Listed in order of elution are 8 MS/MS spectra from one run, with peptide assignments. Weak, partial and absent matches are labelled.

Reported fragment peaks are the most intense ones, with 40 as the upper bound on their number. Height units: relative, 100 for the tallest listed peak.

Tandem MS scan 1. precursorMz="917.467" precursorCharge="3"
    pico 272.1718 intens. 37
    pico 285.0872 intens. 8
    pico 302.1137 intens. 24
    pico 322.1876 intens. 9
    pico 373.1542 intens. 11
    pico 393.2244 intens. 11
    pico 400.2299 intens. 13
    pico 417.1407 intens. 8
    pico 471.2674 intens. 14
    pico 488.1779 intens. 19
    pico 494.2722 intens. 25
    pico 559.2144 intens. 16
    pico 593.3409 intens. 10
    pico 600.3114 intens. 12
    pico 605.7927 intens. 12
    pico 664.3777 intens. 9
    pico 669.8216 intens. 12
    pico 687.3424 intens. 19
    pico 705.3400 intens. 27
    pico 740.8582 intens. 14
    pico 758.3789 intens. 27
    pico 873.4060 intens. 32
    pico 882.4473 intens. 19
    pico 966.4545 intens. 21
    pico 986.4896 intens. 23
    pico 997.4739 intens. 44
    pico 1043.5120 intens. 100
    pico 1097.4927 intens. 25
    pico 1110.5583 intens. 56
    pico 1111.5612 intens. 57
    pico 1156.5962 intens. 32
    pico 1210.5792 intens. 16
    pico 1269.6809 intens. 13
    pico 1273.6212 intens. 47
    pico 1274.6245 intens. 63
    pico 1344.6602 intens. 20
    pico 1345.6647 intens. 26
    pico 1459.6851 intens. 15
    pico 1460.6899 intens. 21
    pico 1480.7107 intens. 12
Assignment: AHEIDATLDMLQAALLGLDASEAQPR via the M+1 peak 0.99
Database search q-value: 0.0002 | Protein match: Hydrogenase expression/formation protein HoxL (hoxL, P31899) | Location: 58-83
Matched peaks: {"y2": 272.17, "y3": 400.23, "y4": 471.27, "y5": 600.31, "b11 2+": 605.79, "b12 2+": 669.82, "y6": 687.34, "b13 2+": 705.34, "b14 2+": 740.86, "y7": 758.38, "y8": 873.41, "b17 2+": 882.45, "b9": 966.45, "y9": 986.49, "y10": 1043.51, "b10": 1097.49, "y11": 1156.60, "b11": 1210.58, "y12": 1269.68, "b14": 1480.71}

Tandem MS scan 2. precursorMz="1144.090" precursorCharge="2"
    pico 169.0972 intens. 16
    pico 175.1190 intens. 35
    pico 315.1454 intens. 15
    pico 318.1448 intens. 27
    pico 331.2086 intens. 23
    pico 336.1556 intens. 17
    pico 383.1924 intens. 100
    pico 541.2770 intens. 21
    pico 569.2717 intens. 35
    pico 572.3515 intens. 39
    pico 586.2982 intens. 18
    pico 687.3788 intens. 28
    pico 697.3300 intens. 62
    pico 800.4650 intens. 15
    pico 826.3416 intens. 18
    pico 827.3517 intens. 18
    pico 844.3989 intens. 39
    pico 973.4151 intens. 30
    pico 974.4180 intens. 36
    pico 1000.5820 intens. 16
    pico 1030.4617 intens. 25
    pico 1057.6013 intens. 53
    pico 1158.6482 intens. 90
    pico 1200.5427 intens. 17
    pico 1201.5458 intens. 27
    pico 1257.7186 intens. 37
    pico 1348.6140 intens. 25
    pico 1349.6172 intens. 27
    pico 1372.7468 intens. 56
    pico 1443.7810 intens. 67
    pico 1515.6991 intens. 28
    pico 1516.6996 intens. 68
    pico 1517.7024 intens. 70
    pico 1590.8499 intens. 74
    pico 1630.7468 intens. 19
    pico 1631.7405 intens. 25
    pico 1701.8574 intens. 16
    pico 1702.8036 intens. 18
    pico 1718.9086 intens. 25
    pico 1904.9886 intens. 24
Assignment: (+26.02)-LDQWQFADVTGSLIDQLGVR 0.85; or something else 0.15
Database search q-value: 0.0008 | Protein match: Alkyl hydroperoxide reductase C (BJN34_07395, A0A1U9ULR7) | Location: 102-121
Matched peaks: {"y1": 175.12, "QW internal": 315.15, "y3": 331.21, "b3": 383.19, "a4": 541.28, "b4": 569.27, "y5": 572.35, "y6": 687.38, "b5": 697.33, "y7": 800.47, "b6": 844.40, "y9": 1000.58, "b8": 1030.46, "y10": 1057.60, "y11": 1158.65, "y12": 1257.72, "y13": 1372.75, "y14": 1443.78, "y15": 1590.85, "y16": 1718.91, "y17": 1904.99}

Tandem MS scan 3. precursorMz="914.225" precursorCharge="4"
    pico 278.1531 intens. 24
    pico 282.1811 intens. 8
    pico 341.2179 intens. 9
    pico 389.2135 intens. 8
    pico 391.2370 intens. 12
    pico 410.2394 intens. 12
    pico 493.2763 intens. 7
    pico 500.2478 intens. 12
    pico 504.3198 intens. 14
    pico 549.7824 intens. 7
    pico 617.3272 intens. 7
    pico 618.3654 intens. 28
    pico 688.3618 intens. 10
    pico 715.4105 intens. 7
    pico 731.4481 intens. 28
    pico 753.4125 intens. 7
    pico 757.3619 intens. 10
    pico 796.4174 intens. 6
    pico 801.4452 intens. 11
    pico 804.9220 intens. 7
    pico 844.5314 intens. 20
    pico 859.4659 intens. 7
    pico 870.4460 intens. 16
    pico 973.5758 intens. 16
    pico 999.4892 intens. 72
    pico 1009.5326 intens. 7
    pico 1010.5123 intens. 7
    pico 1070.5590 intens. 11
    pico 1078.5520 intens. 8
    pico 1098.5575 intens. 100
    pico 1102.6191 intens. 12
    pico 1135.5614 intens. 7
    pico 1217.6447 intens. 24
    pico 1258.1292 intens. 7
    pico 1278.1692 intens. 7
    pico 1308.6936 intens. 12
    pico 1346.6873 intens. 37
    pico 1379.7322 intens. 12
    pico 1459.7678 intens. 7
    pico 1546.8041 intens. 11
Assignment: LREDWGLEVPLAQTIEGAQSIEDEELLNLIMK via the M+1 peak 0.99
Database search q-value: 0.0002 | Protein match: Protein translocase subunit SecA (secA, Q0K6N3) | Location: 720-751
Matched peaks: {"y2": 278.15, "PLA internal": 282.18, "LLN internal": 341.22, "y3": 391.24, "PLAQ internal": 410.24, "b8 2+": 500.25, "y4": 504.32, "b9 2+": 549.78, "y5": 618.37, "y6": 731.45, "b6": 757.36, "b14 2+": 804.92, "y7": 844.53, "b7": 870.45, "y8": 973.58, "b8": 999.49, "a9": 1070.56, "b9": 1098.56, "y9": 1102.62, "y10": 1217.64, "y23 2+": 1278.17, "b11": 1308.69, "y11": 1346.69, "b12": 1379.73, "y12": 1459.77, "y13": 1546.80}

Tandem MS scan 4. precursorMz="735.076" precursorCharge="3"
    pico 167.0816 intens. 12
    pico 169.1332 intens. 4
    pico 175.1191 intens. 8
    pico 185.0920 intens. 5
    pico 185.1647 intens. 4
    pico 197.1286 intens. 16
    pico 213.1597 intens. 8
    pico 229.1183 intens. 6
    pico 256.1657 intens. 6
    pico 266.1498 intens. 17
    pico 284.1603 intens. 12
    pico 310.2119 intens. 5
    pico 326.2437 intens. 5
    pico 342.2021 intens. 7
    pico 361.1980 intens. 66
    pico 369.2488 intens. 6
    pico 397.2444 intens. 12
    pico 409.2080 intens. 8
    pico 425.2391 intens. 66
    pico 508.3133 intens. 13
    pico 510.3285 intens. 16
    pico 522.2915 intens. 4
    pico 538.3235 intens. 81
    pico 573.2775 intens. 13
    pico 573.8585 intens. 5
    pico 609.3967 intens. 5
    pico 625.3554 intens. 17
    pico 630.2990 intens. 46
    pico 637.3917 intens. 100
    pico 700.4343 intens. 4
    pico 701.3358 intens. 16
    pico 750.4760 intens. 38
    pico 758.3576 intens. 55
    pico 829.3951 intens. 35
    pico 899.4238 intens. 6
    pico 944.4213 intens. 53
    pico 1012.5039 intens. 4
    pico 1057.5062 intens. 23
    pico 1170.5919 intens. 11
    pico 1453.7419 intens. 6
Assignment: (+26.02)-IGIDLVIPSVLLDAGAGPDWR 0.90
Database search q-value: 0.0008 | Protein match: DUF1688 family protein (H16_B1596, Q0K0U3) | Location: 134-154
Matched peaks: {"PS-H2O internal": 167.08, "a2": 169.13, "y1": 175.12, "PS internal": 185.09, "LV-CO internal": 185.16, "b2": 197.13, "LV internal": 213.16, "ID internal": 229.12, "PSV-H2O internal": 266.15, "PSV internal": 284.16, "b3": 310.21, "LVI internal": 326.24, "IDL internal": 342.20, "y2": 361.20, "a4": 397.24, "b4": 425.24, "a5": 510.33, "b5": 538.32, "y4": 573.28, "a6": 609.40, "PSVLLD internal": 625.36, "y5": 630.30, "b6": 637.39, "y6": 701.34, "b7": 750.48, "y7": 758.36, "y8": 829.40, "y9": 944.42, "y10": 1057.51, "y11": 1170.59, "y14": 1453.74}

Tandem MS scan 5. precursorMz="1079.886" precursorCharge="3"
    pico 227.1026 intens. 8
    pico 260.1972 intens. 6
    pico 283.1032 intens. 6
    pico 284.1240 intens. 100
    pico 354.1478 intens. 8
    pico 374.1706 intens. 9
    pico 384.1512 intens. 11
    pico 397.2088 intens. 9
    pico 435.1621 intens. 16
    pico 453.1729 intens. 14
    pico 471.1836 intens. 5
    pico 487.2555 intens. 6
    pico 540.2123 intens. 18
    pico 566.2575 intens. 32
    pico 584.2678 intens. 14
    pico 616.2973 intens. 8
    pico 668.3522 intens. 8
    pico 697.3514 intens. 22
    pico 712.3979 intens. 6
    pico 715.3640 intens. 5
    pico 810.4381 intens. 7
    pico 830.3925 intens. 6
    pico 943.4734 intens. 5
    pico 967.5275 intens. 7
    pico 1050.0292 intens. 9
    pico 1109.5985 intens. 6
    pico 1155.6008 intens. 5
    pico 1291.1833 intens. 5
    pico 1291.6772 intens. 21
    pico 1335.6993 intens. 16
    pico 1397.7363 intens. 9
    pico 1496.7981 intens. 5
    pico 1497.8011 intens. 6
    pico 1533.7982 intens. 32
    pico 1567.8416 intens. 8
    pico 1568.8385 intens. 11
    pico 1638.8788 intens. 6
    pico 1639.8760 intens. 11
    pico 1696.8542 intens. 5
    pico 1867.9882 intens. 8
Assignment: GN(-17.03)QTSLLLTDLPFGTYPTPEAAFASAVTLMK 0.20; or GNQ(-17.03)TSLLLTDLPFGTYPTPEAAFASAVTLMK 0.20; or something else 0.60
These differ only in where the modification sits.
Matched peaks (best match): {"b3": 283.10, "b4": 384.15, "b5-H2O": 453.17, "b5": 471.18, "b6-H2O": 566.26, "b6": 584.27, "y13 2+": 668.35, "b7": 697.35, "b8": 810.44, "y9": 967.53, "y20 2+": 1050.03, "y11": 1109.60, "y13": 1335.70, "y15": 1533.80, "y16": 1696.85}

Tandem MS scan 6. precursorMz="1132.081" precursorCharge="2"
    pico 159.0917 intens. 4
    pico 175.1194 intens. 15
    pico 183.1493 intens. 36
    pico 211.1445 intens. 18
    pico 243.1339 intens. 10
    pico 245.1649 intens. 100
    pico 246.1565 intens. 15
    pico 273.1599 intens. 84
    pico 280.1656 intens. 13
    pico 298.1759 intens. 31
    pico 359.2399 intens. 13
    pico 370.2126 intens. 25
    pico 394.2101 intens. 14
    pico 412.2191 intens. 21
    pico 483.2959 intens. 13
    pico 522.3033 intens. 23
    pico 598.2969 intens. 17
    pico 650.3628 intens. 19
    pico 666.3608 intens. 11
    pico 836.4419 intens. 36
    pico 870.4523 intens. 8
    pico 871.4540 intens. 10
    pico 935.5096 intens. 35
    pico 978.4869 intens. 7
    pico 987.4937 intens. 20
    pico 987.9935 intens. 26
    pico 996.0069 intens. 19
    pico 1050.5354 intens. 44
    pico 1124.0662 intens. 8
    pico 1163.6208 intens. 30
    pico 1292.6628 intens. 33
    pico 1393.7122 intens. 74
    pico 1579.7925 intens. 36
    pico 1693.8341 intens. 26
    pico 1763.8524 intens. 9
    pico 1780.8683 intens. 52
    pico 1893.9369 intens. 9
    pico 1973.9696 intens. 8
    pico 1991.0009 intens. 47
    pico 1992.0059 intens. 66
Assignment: (+26.02)-VFPISNWTELDVWQYIAR 0.85; or something else 0.15
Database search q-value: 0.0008 | Protein match: Sulfate adenylyltransferase subunit 2 (cysD, Q0K7E9) | Location: 202-219
Matched peaks: {"W immonium": 159.09, "y1": 175.12, "PI-CO internal": 183.15, "PI internal": 211.14, "EL internal": 243.13, "a2": 245.16, "y2": 246.16, "b2": 273.16, "PIS-H2O internal": 280.17, "PIS internal": 298.18, "y3": 359.24, "b3": 370.21, "PISN internal": 412.22, "b4": 483.30, "y4": 522.30, "PISNW internal": 598.30, "y5": 650.36, "b6-H2O": 666.36, "y6": 836.44, "b7": 870.45, "y7": 935.51, "y16-NH3 2+": 987.49, "y16-NH3 2+ isotope": 987.99, "y16 2+": 996.01, "y8": 1050.54, "y9": 1163.62, "y10": 1292.66, "y11": 1393.71, "y12": 1579.79, "y13": 1693.83, "y14-NH3": 1763.85, "y14": 1780.87, "y15": 1893.94, "y16-NH3": 1973.97, "y16": 1991.00, "y16 isotope": 1992.01}

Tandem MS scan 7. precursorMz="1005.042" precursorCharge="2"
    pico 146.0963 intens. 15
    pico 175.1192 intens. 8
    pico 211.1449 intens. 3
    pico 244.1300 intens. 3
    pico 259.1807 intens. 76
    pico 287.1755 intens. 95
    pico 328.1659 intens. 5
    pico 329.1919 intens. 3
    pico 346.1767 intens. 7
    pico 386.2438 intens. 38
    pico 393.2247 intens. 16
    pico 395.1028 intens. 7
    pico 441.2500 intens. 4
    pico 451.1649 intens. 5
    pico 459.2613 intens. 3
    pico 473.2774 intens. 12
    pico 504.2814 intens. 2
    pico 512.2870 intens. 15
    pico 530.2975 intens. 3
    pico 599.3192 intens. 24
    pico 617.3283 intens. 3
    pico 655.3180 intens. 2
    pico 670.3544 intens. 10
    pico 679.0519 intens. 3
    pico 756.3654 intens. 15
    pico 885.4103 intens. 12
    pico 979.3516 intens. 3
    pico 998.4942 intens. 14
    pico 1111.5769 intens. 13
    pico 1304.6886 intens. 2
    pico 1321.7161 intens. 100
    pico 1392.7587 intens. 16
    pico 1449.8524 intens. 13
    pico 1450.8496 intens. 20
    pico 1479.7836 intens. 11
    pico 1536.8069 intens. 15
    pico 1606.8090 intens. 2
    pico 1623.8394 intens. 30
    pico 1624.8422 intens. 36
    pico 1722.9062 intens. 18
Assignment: (+26.02)-LFVSGSAPLLLETFDAFR 0.85; or something else 0.15
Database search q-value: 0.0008
Matched peaks: {"y1": 175.12, "PL internal": 211.14, "VSG internal": 244.13, "a2": 259.18, "b2": 287.18, "b3": 386.24, "y3": 393.22, "b4": 473.28, "b5-H2O": 512.29, "b5": 530.30, "b6-H2O": 599.32, "b6": 617.33, "y5": 655.32, "b7-H2O": 670.35, "y6": 756.37, "y7": 885.41, "y8": 998.49, "y9": 1111.58, "y11-NH3": 1304.69, "y11": 1321.72, "y12": 1392.76, "y13": 1479.78, "y14": 1536.81, "y15-NH3": 1606.81, "y15": 1623.84, "y15 isotope": 1624.84, "y16": 1722.91}

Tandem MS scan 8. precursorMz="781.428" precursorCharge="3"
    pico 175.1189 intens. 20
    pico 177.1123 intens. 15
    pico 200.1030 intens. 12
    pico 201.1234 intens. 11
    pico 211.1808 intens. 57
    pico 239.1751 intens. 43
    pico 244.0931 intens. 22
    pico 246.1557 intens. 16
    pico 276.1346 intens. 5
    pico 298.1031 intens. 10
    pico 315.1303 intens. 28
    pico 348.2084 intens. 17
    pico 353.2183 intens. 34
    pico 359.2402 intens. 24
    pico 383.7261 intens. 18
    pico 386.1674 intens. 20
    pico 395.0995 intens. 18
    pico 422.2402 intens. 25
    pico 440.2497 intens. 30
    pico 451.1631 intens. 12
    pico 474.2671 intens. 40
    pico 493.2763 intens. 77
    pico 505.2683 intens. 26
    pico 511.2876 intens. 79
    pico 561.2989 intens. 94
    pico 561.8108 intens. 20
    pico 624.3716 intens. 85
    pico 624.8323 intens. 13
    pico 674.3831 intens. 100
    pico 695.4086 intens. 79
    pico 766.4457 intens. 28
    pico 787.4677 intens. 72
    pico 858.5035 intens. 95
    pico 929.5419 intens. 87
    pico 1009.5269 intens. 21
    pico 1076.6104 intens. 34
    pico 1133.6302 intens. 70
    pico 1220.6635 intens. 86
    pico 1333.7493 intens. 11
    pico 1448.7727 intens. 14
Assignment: (+26.02)-VLNSALAAQDLSGFAALLSDIAR 0.85; or something else 0.15
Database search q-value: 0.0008 | Protein match: Uncharacterized protein (H16_A1355, Q0KBX8) | Location: 30-52
Matched peaks: {"y1": 175.12, "AQ internal": 200.10, "LS internal": 201.12, "a2": 211.18, "b2": 239.18, "QD internal": 244.09, "y2": 246.16, "GFA internal": 276.13, "AQD internal": 315.13, "b3": 353.22, "y3": 359.24, "AAQD internal": 386.17, "b4-H2O": 422.24, "b4": 440.25, "y4": 474.27, "b5-H2O": 493.28, "b5": 511.29, "y5": 561.30, "b6": 624.37, "y6": 674.38, "b7": 695.41, "b8": 766.45, "y7": 787.47, "y8": 858.50, "y9": 929.54, "b10": 1009.53, "y10": 1076.61, "y11": 1133.63, "y12": 1220.66, "y13": 1333.75, "y14": 1448.77}

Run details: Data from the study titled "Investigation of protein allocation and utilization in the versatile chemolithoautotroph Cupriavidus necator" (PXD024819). organism=Cupriavidus necator H16. Conditions of this sample: strain: H16 (DSM 428); genome: GCA_000009285.2; material: whole cells; setting: chemostat steady state; medium: minimal medium, ammonium limitation (fructose carbon source); dilution rate: 0.25 per hour. The protease used was trypsin. Setup: Q Exactive HF, HCD.